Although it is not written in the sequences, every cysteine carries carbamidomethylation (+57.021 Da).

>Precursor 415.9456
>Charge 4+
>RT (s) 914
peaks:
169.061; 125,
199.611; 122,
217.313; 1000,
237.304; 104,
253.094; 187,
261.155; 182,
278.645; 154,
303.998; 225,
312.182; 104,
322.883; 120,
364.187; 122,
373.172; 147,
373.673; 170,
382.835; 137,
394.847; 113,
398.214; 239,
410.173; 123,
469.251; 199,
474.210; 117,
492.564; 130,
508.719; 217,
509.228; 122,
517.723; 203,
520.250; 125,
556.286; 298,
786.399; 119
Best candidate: GQHEVHGMASASAHNK (high)
Modifications: none; Chemical formula: C67H105N25O23S; Precursor mass error: -0.2 ppm; Share of listed intensity explained: 44%; Bonds covered: 8 of 15; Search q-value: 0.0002; Source protein: Stromal cell-derived factor 2-like protein 1 (SDF2L1, Q3T083); Order taken from the database: G1-Q2, H3-G7, M8-A9, N15-K16
Fragment annotation: 261.155 (y2), 398.214 (y3), 199.611 (y3(2+)), 469.251 (y4), 556.286 (y5), 278.645 (y5(2+)), 492.564 (y14(3+)), 373.172 (b7(2+)), 474.210 (b9(2+)), 517.723 (b10(2+)), 169.061 (b2-NH3), 508.719 (b10-H2O(2+))

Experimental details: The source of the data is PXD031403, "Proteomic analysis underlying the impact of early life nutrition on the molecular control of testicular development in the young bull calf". Sample source (organism): Bos taurus. Protein cleavage by trypsin. Instrument and fragmentation method: Q Exactive, HCD.